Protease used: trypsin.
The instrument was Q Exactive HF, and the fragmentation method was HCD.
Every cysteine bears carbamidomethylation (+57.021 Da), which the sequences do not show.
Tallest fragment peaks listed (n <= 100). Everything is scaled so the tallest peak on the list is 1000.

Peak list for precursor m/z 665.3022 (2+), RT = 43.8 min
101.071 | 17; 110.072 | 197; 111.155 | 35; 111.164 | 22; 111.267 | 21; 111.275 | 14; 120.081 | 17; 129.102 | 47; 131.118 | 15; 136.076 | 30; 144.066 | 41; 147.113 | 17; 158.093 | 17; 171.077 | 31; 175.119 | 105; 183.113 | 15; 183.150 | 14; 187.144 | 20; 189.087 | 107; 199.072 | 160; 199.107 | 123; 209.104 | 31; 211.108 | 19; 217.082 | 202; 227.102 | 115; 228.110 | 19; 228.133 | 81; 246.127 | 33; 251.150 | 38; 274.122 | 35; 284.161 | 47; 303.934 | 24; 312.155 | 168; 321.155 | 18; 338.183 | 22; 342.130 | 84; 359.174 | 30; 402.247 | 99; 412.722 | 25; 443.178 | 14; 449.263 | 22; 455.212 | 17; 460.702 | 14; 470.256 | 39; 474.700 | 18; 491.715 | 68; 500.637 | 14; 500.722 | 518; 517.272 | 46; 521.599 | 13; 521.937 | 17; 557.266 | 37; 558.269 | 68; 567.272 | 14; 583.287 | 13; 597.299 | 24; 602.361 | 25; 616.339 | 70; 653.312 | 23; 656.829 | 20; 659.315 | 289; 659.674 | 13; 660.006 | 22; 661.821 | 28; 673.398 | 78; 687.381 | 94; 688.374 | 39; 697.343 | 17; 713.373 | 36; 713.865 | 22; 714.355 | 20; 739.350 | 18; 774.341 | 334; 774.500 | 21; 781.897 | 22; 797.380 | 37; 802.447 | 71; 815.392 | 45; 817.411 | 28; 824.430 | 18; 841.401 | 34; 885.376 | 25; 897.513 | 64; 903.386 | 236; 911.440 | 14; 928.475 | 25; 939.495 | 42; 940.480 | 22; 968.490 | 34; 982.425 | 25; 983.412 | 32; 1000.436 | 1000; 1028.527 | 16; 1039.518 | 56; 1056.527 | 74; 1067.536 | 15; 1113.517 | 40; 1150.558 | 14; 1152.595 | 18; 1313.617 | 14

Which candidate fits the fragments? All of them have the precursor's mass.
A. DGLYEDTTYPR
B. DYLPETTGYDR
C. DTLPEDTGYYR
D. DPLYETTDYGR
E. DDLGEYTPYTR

Choose C, DTLPEDTGYYR. b and y ions that find a matching peak: 1 for A, 1 for B, 11 for C, 1 for D and 1 for E.

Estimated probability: 0.99
Interpreted peaks: y(1) = 175.119; y(2) = 338.183; y(4) = 558.269; y(5) = 659.315; y(6) = 774.341; y(7) = 903.386; y(8) = 1000.436; y(8)++ = 500.722; y(9) = 1113.517; y(9)++ = 557.266; b(2) = 217.082; y(1)-NH3 = 158.093; y(2)-NH3 = 321.155; y(7)-H2O = 885.376; y(8)-H2O = 982.425; y(8)-NH3 = 983.412; y(8)-H2O++ = 491.715; b(2)-H2O = 199.072; b(3)-H2O = 312.155; a(2) = 189.087; internal PE-CO = 199.107; internal PE = 227.102; internal PED = 342.130; internal PEDT = 443.178; internal LPED = 455.212; immonium Y = 136.076